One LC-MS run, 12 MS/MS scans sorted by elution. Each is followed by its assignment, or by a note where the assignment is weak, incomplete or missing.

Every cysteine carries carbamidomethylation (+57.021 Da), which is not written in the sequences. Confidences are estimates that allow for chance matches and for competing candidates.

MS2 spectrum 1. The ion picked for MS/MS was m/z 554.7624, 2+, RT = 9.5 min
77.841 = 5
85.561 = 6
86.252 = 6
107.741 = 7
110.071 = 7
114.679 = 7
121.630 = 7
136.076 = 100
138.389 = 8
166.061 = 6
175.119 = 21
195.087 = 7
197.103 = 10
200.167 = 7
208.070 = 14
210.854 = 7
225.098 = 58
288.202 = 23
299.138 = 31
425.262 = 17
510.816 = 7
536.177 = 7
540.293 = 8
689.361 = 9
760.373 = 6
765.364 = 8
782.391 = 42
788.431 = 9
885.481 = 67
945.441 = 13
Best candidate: YYNQDIHR
Estimated confidence: 99%
Also possible: none in contention
Mods: none
Monoisotopic mass: 1107.5098 Da
Order taken from the database: N3-Q4, I6-H7
What each peak is:
mz,ion
175.119,y1
425.262,y3
540.293,y4
782.391,y6
765.364,y6-NH3
299.138,a2
110.071,immonium H
136.076,immonium Y

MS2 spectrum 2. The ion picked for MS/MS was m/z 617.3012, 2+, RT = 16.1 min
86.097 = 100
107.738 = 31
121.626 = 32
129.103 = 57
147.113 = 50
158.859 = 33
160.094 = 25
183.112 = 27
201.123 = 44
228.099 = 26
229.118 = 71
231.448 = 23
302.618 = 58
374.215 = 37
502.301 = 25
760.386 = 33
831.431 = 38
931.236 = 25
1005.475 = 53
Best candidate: LDSSAEEVNAAK
Estimated confidence: 90%
Also possible: none in contention
Mods: none
Monoisotopic mass: 1232.5885 Da
Order taken from the database: L1-D2, V8-A11
What each peak is:
mz,ion
147.113,y1
502.301,y5
760.386,y7
831.431,y8
1005.475,y10
229.118,b2
129.103,y1-H2O
201.123,a2
86.097,immonium L/I

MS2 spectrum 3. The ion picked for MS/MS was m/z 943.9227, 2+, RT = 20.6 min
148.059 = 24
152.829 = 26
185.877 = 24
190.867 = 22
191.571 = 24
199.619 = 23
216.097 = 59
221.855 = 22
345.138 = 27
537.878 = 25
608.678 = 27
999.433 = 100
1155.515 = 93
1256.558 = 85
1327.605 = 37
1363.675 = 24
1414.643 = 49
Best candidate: SQEQSATGVTEEQYSSR
Estimated confidence: 90%
Also possible: none in contention
Mods: none
Monoisotopic mass: 1885.8290 Da
Order taken from the database: S1-Q2, G8-V9, T10-R17
What each peak is:
mz,ion
999.433,y8
1155.515,y10
1256.558,y11
1327.605,y12
1414.643,y13
216.097,b2
345.138,b3

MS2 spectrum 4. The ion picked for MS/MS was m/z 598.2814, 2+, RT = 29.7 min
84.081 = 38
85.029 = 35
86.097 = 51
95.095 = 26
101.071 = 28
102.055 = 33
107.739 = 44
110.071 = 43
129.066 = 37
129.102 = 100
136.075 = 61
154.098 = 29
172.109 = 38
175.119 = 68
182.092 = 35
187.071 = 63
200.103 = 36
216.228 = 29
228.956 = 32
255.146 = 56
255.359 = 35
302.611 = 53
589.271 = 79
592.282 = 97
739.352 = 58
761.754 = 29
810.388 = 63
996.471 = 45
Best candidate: QAGEAFGAAMSR
Estimated confidence: 90%
Also possible: none in contention
Mods: none
Monoisotopic mass: 1194.5452 Da
Order taken from the database: Q1-A2, G3-E4, G7-S11
What each peak is:
mz,ion
175.119,y1
592.282,y6
739.352,y7
810.388,y8
996.471,y10
200.103,b2
182.092,b2-H2O
101.071,a1
172.109,a2
589.271,parent-H2O^2
129.066,int(AG)
187.071,int(GE)
102.055,immonium E

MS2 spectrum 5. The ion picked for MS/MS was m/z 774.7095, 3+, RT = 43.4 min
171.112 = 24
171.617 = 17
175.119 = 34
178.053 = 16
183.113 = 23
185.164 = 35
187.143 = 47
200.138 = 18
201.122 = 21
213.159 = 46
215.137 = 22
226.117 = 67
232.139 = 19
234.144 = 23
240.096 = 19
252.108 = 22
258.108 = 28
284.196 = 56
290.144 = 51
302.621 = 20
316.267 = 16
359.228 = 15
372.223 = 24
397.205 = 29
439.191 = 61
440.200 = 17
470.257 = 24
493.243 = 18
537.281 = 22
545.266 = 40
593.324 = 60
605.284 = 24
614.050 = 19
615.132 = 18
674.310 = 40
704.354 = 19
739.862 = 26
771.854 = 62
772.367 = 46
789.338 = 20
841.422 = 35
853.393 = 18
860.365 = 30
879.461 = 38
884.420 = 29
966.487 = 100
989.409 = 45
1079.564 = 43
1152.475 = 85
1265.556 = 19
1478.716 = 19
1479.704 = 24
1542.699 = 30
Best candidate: QVGNGVPQPTNEM(+15.99)IHVSIDDR
Estimated confidence: 90%
Also possible: none in contention
Mods: oxidation on M13
Monoisotopic mass: 2321.1070 Da
Order taken from the database: Q1-V6, P7-Q8, P9-I14, S17-D19
What each peak is:
mz,ion
175.119,y1
290.144,y2
605.284,y5
704.354,y6
841.422,y7
1542.699,y13
771.854,y13^2
884.420,y15^2
1478.716,y13-CH4SO
739.862,y13-CH4SO^2
439.191,b5-NH3
537.281,b6-H2O
200.138,a2
Probable second peptide in the scan: VAIIYEADEPSEGR [z=2] - b2 171.112, y2 232.139, b3 284.196, y5 545.266, y6 674.310, y7 789.338, y8 860.365, y9 989.409, y10 1152.475, y11 1265.556

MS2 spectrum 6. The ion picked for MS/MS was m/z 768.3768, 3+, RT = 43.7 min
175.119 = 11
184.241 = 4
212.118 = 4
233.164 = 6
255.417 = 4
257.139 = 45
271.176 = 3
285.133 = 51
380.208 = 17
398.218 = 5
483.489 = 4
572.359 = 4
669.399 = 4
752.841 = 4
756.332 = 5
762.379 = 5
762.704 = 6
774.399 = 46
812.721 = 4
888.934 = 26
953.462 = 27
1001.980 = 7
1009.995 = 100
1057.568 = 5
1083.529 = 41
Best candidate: HFIEGGDYGNREENINGLIR
Estimated confidence: 90%
Also possible: none in contention
Mods: none
Monoisotopic mass: 2302.1091 Da
Order taken from the database: G5-D7, Y8-R11, E12-I15, N16-I19
What each peak is:
mz,ion
175.119,y1
572.359,y5
1057.568,y9
774.399,y13^2
888.934,y16^2
953.462,y17^2
1009.995,y18^2
1083.529,y19^2
285.133,b2
398.218,b3
756.332,b7
271.176,y2-NH3
380.208,b3-H2O
257.139,a2
762.379,parent-H2O^3
762.704,parent-NH3^3

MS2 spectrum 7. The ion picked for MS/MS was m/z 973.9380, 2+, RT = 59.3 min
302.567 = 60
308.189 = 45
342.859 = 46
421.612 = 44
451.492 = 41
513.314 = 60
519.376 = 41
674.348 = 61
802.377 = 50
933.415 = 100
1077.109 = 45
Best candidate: SVYSSTM(+15.99)ELMECPQIR
Estimated confidence: 60%
Also possible: none in contention
What each peak is:
mz,ion
513.314,y4
802.377,y6
933.415,y7

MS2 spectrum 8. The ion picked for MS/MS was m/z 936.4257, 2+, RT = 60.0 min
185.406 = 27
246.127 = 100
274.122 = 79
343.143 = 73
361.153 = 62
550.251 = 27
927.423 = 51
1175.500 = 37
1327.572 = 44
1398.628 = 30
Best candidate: CLSLAGDDLTFEQM(+15.99)QK
Estimated confidence: 90%
Also possible: none in contention
Mods: oxidation on M14
Monoisotopic mass: 1870.8441 Da
Order taken from the database: C1-L2, G6-L9, T10-K16
What each peak is:
mz,ion
927.423,y7
1327.572,y11
1398.628,y12
274.122,b2
361.153,b3
343.143,b3-H2O
246.127,a2

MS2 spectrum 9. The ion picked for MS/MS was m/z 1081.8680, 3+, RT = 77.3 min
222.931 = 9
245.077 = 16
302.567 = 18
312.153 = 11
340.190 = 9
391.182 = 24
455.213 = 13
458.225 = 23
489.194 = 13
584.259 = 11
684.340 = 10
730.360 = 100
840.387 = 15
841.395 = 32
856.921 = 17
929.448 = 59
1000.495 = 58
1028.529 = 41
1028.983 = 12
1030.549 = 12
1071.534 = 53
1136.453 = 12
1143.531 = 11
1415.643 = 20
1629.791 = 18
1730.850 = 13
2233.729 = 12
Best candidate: TLENIETARPFEDLTVDEVAAAQPEIDEK
Estimated confidence: 90%
Also possible: none in contention
Mods: none
Monoisotopic mass: 3242.5830 Da
Order taken from the database: T1-N4, I5-R9, P10-L14, V16-V19, A22-Q23, P24-I26, D27-K29
What each peak is:
mz,ion
391.182,y3
730.360,y6
929.448,y8
1000.495,y9
1071.534,y10
458.225,b4
1028.529,b9
1629.791,b14
1730.850,b15
841.395,y7-NH3
856.921,b15-H2O^2
1028.983,b18-NH3^2
245.077,int(ED)
455.213,int(PEID)
489.194,int(PFED)
584.259,int(PEIDE)

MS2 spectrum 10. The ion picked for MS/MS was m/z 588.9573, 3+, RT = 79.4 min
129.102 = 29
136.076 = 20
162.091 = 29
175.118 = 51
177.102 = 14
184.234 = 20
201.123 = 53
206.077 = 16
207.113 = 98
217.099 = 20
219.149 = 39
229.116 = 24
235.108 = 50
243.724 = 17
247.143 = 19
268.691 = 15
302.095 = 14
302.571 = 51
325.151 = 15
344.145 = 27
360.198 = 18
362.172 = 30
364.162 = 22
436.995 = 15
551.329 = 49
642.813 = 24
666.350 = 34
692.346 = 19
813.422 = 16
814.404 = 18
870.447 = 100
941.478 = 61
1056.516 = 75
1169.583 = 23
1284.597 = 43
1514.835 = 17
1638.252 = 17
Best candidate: FSFVDLDAGFDTFKR
Estimated confidence: 99%
Also possible: none in contention
Mods: none
Monoisotopic mass: 1763.8519 Da
Order taken from the database: F1-S2, T12-K14
What each peak is:
mz,ion
175.118,y1
551.329,y4
666.350,y5
813.422,y6
870.447,y7
941.478,y8
1056.516,y9
1169.583,y10
1284.597,y11
642.813,y11^2
692.346,y12^2
235.108,b2
217.099,b2-H2O
364.162,b3-H2O
207.113,a2
201.123,int(DL-CO)
219.149,int(FV-CO)
229.116,int(DL)
247.143,int(FV)
344.145,int(DLD)
362.172,int(FVD)

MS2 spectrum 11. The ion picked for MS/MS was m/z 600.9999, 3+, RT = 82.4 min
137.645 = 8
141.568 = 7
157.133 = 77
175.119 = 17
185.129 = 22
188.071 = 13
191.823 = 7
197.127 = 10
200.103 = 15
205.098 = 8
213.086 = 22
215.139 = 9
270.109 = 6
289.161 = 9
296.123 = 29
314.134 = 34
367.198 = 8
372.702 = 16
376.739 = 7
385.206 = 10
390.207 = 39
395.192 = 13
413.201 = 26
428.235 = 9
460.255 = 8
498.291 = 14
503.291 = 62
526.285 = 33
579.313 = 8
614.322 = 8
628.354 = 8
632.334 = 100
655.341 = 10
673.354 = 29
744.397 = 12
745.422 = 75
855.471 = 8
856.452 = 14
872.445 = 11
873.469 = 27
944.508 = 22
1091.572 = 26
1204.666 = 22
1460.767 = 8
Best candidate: ALPDTVLFAQLELTNR
Estimated confidence: 99%
Also possible: none in contention
Mods: none
Monoisotopic mass: 1799.9781 Da
Order taken from the database: A1-L2, P3-V6
What each peak is:
mz,ion
175.119,y1
289.161,y2
390.207,y3
503.291,y4
632.334,y5
745.422,y6
873.469,y7
944.508,y8
1091.572,y9
1204.666,y10
185.129,b2
614.322,y5-H2O
855.471,y7-H2O
856.452,y7-NH3
428.235,y7-H2O^2
579.313,b6-H2O
157.133,a2
197.127,int(LT-H2O)
200.103,int(AQ)
213.086,int(PD)
215.139,int(LT)
296.123,int(PDT-H2O)
314.134,int(PDT)
413.201,int(PDTV)
460.255,int(LFAQ)
526.285,int(PDTVL)
673.354,int(PDTVLF)

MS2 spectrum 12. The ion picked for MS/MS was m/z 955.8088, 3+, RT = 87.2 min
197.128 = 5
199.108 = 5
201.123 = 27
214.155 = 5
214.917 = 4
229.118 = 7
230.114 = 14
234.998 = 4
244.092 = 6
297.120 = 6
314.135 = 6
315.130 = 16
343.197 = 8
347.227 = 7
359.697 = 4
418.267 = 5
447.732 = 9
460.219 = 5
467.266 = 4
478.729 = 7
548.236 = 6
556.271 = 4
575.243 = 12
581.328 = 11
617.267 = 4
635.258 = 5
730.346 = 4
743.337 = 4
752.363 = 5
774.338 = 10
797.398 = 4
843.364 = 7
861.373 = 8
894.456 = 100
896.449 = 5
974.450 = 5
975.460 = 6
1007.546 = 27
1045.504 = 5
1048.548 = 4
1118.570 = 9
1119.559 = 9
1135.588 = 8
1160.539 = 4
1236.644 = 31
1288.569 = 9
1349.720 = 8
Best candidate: DIPTFNDAQSIADQITQLPTDYASIK
Estimated confidence: 90%
Also possible: none in contention
Mods: none
Monoisotopic mass: 2864.4080 Da
Order taken from the database: D1-I2, P3-Q14, T20-D21, S24-K26
What each peak is:
mz,ion
347.227,y3
418.267,y4
581.328,y5
797.398,y7
894.456,y8
447.732,y8^2
1007.546,y9
1135.588,y10
1236.644,y11
1349.720,y12
229.118,b2
1118.570,y10-NH3
556.271,b5-H2O
201.123,a2
199.108,int(PT)
230.114,int(TQ)
244.092,int(DQ)
314.135,int(PTD)
315.130,int(DAQ)
343.197,int(QIT)
460.219,int(PTFN)
548.236,int(PTDYA)
575.243,int(PTFND)

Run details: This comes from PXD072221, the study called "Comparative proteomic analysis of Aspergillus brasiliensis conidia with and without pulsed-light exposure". Organism of origin: Aspergillus brasiliensis CBS 101740. Sample conditions: strain: CBS 101740; material: conidia; treatment: pulsed light; dose: 1.24 J/cm2. Peptides were produced with trypsin as the protease. Mass spectrometer: Q Exactive HF.